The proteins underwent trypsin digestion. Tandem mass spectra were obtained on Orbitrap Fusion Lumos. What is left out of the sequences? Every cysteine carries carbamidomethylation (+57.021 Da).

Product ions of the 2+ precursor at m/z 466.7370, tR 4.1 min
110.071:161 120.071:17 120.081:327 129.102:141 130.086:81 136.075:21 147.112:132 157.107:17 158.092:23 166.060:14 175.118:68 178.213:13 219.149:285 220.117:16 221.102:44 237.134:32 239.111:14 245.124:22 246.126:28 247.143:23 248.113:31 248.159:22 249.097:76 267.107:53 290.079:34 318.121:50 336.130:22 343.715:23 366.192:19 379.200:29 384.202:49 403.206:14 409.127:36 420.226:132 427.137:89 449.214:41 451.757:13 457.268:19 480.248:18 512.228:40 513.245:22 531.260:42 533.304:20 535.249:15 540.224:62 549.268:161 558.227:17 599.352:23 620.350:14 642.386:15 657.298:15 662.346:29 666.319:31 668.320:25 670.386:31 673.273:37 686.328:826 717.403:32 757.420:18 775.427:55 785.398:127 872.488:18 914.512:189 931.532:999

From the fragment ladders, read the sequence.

For precursor m/z 466.7370 and charge 2+: neutral mass 931.459 Da.

The y series is read from the C-terminus and starts from water plus a proton (19.018):
y1 147.112: +128.094 = K
y3 420.226: +273.114 = possibly C(+57.02) + L/I, or S + W
y4 549.268: +129.042 = E
y5 686.328: +137.060 = H
y6 785.398: +99.070 = V
Taking the last y ion from MH+ leaves 147.07 = F

Here is the b series, read from the N-terminus and starting from a proton (1.007):
b2 247.143: +246.136 = possibly F + V
b3 384.202: +137.059 = H
b4 513.245: +129.043 = E
b5 673.273: +160.028 = C(+57.02)
Beyond the last b ion, up to the whole peptide (MH+, less water): 241.18 = possibly K + L/I

Joining the ladders at b 673.273 and y 147.112: 113.09 = L/I

Matched to FVHECIK, 931.459 Da calc. Caveat: nothing in these steps tells L from I.

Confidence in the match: 99%
Marked peaks: 147.112 = y1; 420.226 = y3; 549.268 = y4; 686.328 = y5; 785.398 = y6; 247.143 = b2; 384.202 = b3; 513.245 = b4; 673.273 = b5; 129.102 = y1-18; 130.086 = y1-17; 531.260 = y4-18; 668.320 = y5-18; 366.192 = b3-18; 219.149 = a2; 237.134 = VH internal; 239.111 = HE-28 internal; 249.097 = HE-18 internal; 267.107 = HE internal; 290.079 = EC internal; 409.127 = HEC-18 internal; 427.137 = HEC internal; 540.224 = HECI internal; 110.071 = immonium H; 120.081 = immonium F